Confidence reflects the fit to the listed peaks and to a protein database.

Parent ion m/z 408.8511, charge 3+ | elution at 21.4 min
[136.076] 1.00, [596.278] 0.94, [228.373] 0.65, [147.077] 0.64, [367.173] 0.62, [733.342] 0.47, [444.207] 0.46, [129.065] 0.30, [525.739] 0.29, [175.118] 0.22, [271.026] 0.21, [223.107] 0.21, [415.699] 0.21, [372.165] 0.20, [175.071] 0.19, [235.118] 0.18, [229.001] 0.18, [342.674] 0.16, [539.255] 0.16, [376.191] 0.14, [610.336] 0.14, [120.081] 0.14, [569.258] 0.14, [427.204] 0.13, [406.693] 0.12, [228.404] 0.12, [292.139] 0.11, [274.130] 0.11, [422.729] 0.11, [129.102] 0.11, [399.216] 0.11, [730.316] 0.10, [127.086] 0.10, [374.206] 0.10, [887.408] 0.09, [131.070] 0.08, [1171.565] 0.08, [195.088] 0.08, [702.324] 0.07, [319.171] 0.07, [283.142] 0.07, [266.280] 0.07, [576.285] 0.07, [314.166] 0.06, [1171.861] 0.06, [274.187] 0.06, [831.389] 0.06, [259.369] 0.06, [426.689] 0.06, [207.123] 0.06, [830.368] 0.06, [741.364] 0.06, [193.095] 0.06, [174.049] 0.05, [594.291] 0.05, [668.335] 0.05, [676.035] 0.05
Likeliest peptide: SSYGPHGYGSGR
Reliability: 99%
Other candidates: none
PTMs: none
Molecular formula: C52H73N17O18
Calculated monoisotopic mass: 1223.5319 Da
Precursor mass error: -0.4 ppm
Share of listed intensity explained: 59%
Cleavages seen: 10 of 11
Species: Homo sapiens
Peptide ends: one end was not made by the enzyme
Order not fixed by the main ion series: S10-G11
Labelled peaks:
ion	m/z
y1	175.118
y3	319.171
y4	376.191
y5	539.255
y6	596.278
y7	733.342
y7^2+	367.173
y8^2+	415.699
y9	887.408
y9^2+	444.207
y10^2+	525.739
y11^2+	569.258
b2	175.071
y8-18^2+	406.693
a2	147.077
internal-HG	195.088
internal-PH-28	207.123
internal-PH	235.118
internal-GPH	292.139
imm. Y	136.076

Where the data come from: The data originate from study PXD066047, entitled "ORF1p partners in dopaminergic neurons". Species in the dataset: Homo sapiens and Mus musculus. Experimental condition: material: differentiated dopaminergic neurons. Proteolysis: trypsin. The instrument was Orbitrap Exploris 480, and the fragmentation method was HCD.